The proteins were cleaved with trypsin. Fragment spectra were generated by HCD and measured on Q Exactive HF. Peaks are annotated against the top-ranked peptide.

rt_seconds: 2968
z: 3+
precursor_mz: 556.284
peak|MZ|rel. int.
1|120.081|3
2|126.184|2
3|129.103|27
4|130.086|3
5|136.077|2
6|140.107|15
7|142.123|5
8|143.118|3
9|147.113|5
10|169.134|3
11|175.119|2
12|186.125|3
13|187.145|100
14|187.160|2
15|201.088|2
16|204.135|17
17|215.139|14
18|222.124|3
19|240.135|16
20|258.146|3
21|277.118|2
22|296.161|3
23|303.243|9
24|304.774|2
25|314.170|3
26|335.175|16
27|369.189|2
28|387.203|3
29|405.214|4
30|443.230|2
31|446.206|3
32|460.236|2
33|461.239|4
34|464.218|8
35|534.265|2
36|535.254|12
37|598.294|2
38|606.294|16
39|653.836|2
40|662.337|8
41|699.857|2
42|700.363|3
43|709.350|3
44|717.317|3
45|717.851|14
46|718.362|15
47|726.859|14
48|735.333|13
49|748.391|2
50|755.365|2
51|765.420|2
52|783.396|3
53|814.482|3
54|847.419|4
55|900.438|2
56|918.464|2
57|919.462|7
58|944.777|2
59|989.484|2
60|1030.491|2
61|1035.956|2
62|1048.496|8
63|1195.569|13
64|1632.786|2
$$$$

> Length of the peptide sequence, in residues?
The peptide has 14 residues.

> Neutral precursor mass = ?
Evaluating 3 × (m/z − 1.00728) gives 1665.830 Da.

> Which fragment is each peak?
187.145: a2 | 129.103: y1-H2O | 204.135: y2 | 335.175: y3 | 606.294: y6 | 240.135: internal-EK-H2O | 726.859: y12^2+ | 717.851: y12-H2O^2+ | 215.139: b2 | 735.333: y7 | 1195.569: y10 | 535.254: y5 | 464.218: y4 | 662.337: y11^2+ | 1048.496: y9 | 919.462: y8 | 147.113: y1 | 405.214: internal-EKF | 461.239: internal-FEK(+56.03) | 314.170: internal-EK(+56.03) | 783.396: y13^2+ | 387.203: internal-EKF-H2O | 130.086: y1-NH3 | 717.317: y7-H2O | 446.206: y4-H2O | 120.081: imm(F) | 186.125: y2-H2O | 296.161: internal-EK(+56.03)-H2O | 258.146: internal-EK | 598.294: y10^2+ | 748.391: b6 | 460.236: y8^2+ | 201.088: internal-EA | 443.230: internal-FEK(+56.03)-H2O | 277.118: internal-FE | 1030.491: y9-H2O

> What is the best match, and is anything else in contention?
1) TIEKFEK(+56.03)EAAEMGK | 90%

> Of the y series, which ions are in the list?
y1, y2, y3, y4, y5, y6, y7, y8, y9, y10, y11, y12 and y13.